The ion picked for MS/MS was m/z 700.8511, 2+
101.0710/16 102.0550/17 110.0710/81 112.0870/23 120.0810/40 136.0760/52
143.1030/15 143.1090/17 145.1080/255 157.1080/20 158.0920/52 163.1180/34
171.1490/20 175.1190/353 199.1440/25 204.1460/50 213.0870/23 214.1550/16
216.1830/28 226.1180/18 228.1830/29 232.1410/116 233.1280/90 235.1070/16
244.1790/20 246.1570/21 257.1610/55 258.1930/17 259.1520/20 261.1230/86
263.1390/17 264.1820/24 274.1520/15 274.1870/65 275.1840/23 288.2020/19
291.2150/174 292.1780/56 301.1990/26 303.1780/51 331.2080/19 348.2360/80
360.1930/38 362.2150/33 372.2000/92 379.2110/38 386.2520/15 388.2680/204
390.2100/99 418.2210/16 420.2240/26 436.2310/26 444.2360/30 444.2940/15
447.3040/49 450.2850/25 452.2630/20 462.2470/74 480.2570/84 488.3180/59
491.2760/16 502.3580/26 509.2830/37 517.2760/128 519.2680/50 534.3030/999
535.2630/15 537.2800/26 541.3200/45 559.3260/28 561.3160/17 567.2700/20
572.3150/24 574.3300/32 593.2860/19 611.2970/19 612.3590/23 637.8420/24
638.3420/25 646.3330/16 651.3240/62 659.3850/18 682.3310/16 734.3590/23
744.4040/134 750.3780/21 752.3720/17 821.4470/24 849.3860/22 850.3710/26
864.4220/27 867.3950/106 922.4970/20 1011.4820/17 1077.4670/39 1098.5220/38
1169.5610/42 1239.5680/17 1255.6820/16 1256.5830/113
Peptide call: [iTRAQ4plex]-SASFNTDPYVR [99%]
Molecular formula: C59[13C]3H93N16[15N]O20
Error: +1.6 ppm
Bond coverage: 9 of 10
From protein: Protein argonaute-2 (Ago2, Q8CJG0)
Protein positions: 386-396
Organism: Mus musculus
Explained peaks:
- immonium R-NH3, 112.09
- immonium F, 120.08
- immonium Y, 136.08
- whole tag, 145.11
- y1-H2O, 157.11
- y1-NH3, 158.09
- y1, 175.12
- a1, 204.15
- internal DP, 213.09
- b1, 232.14
- internal PY-CO, 233.13
- internal SF, 235.11
- y2-NH3, 257.16
- internal PY, 261.12
- internal YV, 263.14
- y2, 274.19
- a2, 275.18
- b2, 303.18
- internal PYV, 360.19
- a3, 362.22
- b3-H2O, 372.20
- b3, 390.21
- y3-NH3, 420.22
- a4, 509.28
- y4-NH3, 517.28
- b4-H2O, 519.27
- y4, 534.30
- b4, 537.28
- b5, 651.32
- b6-H2O, 734.36
- y6, 750.38
- b6, 752.37
- b7-H2O, 849.39
- b7-NH3, 850.37
- y7, 864.42
- b7, 867.40
- y8, 1011.48
- y9, 1098.52
- y10, 1169.56

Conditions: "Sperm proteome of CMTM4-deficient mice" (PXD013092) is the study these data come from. The biological source of the sample is Mus musculus. The sample: material: sperm; itraq mix: Cmtm4 knockout and wild type. Proteins were cut into peptides with trypsin. Data were collected on Q Exactive.